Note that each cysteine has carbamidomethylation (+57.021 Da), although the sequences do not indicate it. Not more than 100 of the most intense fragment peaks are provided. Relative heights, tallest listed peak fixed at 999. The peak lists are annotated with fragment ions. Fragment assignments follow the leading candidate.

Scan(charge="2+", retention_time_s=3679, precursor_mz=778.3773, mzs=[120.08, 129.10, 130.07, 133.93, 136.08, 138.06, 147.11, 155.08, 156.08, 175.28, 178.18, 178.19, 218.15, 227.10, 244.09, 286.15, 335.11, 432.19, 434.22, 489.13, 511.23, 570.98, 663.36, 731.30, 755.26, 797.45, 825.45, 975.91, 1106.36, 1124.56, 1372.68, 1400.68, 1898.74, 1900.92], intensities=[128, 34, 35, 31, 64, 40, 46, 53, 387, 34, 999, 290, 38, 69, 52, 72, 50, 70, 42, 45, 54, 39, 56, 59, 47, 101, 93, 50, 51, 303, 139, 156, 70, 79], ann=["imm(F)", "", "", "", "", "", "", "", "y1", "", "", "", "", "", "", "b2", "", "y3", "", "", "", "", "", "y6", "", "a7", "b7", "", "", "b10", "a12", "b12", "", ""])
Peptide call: ERPEISLPSDFEH, probability 70%
Measured neutral mass: 1554.740 Da

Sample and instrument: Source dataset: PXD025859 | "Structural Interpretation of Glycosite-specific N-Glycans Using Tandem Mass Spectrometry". Proteins reduced (DTT), alkylated (iodoacetamide), trypsin digested twice, desalted on C18/HLB; intact glycopeptides enriched by Oasis MAX and/or ZIC-HILIC in different orders; some treated with exoglycosidases; LC-MS/MS on Orbitrap Fusion Lumos with stepped collision energy. Sample details: organism: Mus musculus; material: brain; treatment: fucosidase. The protease here was trypsin. Instrument: Orbitrap Fusion Lumos; fragmentation: HCD.